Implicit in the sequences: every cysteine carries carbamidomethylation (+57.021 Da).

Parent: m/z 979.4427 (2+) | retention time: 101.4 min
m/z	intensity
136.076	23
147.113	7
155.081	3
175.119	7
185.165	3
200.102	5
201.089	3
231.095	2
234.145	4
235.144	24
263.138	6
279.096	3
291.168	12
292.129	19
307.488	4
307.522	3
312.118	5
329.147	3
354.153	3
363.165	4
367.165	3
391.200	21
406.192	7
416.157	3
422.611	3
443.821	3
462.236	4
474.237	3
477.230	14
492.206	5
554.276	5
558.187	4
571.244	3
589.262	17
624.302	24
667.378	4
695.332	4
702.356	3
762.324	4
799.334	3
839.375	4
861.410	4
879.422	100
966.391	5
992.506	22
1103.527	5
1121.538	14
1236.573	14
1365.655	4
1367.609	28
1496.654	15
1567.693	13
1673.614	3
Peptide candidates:
1. VYQAEMDELPSAFADGSK, very strong, 99%
PTMs: none
Formula: C85H128N20O31S
Calculated monoisotopic mass: 1956.8775 Da
Error: -3.4 ppm
Matched intensity: 84%
Bond coverage: 15 of 17
Protein's organism: Mus musculus
Precursor neutral mass: 1956.871 Da
Stretches of unproven order: V1-Y2, P10-S11
Peak annotations:
147.11	y1
234.15	y2
291.17	y3
406.19	y4
477.23	y5
624.30	y6
695.33	y7
879.42	y9
992.51	y10
1121.54	y11
1236.57	y12
1367.61	y13
1496.65	y14
1567.69	y15
263.14	b2
391.20	b3
462.24	b4
966.39	b8
861.41	y9-18
1103.53	y11-18
839.38	y16-18(2+)
235.14	a2
200.10	internal-QA
292.13	internal-YQ
329.15	internal-QAE
363.17	internal-YQA
474.24	internal-PSAFA
492.21	internal-YQAE
589.26	internal-PSAFAD
136.08	immonium Y

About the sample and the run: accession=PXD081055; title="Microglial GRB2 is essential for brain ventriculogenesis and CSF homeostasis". This one is from Mus musculus. The sample: material: whole brain; genotype: microglia-specific Grb2 knockout (Cx3cr1-Cre Grb2 fl/fl); health: hydrocephalus. Proteolysis was carried out with trypsin. Spectra from Q Exactive Plus, fragmentation method HCD.